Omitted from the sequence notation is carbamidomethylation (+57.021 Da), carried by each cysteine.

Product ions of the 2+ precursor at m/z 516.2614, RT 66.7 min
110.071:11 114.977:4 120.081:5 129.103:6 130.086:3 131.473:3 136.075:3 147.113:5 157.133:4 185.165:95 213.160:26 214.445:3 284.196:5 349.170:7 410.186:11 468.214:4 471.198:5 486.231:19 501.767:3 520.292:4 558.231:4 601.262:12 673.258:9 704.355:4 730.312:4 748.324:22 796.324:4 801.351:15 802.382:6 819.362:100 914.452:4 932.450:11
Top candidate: VIAFDHSDK 0.99
Modifications: none; Theoretical neutral mass: 1030.5084 Da; Cleavages seen: 7 of 8; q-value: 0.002; Protein match: Uncharacterized protein (RvY_17181-1, A0A1D1W193); Protein's organism: Ramazzottius varieornatus; Neutral mass: 1030.508 Da
Peak annotations:
y7	819.362
a2	185.165
b2	213.160
y6	748.324
y4	486.231
y7-H2O	801.351
y5	601.262
y8	932.450
y7 2+	410.186
H immonium	110.071
y3	349.170
y1-H2O	129.103
y1	147.113
int(AFDH)	471.198
b3	284.196
F immonium	120.081
y6-H2O	730.312
y4-H2O	468.214
y1-NH3	130.086

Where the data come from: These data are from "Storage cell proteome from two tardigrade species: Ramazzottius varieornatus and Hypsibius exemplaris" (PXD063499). The study covers Ramazzottius varieornatus and Hypsibius exemplaris. Sample conditions: material: storage cells; treatment: starved 48 h. Proteolysis: trypsin. The instrument in this experiment was Orbitrap Exploris 480; ions were fragmented by HCD.